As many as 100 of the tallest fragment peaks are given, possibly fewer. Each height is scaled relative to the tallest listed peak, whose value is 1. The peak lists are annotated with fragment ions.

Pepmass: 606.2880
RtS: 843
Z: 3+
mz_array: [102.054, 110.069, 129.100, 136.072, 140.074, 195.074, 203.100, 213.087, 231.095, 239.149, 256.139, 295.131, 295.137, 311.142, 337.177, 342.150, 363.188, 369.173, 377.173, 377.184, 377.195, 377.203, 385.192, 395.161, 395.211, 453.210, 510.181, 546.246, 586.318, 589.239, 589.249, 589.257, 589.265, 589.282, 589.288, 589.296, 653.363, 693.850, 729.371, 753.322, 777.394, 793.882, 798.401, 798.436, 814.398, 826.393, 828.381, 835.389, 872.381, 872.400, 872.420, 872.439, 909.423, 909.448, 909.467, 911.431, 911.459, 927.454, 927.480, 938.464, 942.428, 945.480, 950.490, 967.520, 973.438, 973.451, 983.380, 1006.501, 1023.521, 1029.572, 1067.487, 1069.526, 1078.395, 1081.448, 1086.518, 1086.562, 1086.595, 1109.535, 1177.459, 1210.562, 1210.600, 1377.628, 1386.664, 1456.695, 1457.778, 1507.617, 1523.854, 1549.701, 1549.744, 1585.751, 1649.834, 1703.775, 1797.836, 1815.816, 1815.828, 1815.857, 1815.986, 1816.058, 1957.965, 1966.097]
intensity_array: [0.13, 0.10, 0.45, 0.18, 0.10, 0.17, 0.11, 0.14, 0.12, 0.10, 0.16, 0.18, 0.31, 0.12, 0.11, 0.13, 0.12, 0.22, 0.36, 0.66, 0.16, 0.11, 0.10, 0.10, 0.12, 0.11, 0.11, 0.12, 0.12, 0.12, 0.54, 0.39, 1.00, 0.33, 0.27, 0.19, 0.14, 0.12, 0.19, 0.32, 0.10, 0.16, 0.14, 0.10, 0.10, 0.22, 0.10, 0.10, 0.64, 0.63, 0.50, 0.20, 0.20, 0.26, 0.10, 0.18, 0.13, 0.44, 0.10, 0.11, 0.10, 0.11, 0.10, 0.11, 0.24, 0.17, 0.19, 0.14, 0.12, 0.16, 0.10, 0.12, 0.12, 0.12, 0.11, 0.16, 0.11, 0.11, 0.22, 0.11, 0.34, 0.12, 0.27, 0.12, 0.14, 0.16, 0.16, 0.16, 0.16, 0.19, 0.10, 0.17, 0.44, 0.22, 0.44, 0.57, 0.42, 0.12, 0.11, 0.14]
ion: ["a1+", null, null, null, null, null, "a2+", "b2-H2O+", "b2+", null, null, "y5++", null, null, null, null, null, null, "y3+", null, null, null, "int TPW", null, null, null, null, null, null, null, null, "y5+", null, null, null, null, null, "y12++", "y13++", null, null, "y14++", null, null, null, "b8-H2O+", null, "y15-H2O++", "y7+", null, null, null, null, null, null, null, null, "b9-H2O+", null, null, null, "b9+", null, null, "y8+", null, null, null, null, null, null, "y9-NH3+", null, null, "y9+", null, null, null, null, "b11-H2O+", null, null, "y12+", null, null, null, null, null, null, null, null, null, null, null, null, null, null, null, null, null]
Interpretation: ETEADGKITPWPDSRD [very high, 99%]
Chemical formula: C77H117N21O30; Theoretical neutral mass: 1815.8275 Da; Matched intensity: 21%; Taxon: Homo sapiens; Residues whose order the peaks leave open: E1-T2, D5-K7, P10-W11, P12-D13, S14-D16

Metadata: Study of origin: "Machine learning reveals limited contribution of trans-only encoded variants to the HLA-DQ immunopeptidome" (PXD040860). The sample analysed here came from Homo sapiens. The sample: run type: fraction series; strain: IHW09075; material: HLA-homozygous B lymphoblastoid cells; medium: RPMI with 15% fetal bovine serum and sodium pyruvate; extract: HLA-DQ-bound peptides (SPVL3 antibody affinity eluate); fraction: RP-HPLC fraction 19. Sample preparation did not include digestion with a protease. MS instrument: TripleTOF 5600.